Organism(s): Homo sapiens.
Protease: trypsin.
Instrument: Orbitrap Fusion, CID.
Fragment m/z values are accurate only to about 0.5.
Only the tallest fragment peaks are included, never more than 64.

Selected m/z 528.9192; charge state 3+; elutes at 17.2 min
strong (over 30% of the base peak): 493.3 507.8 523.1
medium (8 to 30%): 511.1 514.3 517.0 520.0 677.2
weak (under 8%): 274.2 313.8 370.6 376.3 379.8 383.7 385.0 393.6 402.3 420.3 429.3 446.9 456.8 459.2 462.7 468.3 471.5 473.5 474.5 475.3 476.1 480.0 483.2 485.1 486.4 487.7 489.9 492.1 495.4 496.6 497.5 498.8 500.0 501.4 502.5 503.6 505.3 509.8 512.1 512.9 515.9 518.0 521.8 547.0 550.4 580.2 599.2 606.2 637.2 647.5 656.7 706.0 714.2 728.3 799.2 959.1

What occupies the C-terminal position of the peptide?
Residue: arginine (R).

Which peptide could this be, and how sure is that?
(+229.16)-THGTC(+57.02)AENFYR - confident

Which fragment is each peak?
ion	m/z
y(4)	599.2
y(5)	728.3
y(6)	799.2
b(7)(2+)	493.3
b(10)(2+)	706.0
prec-H2O(3+)	523.1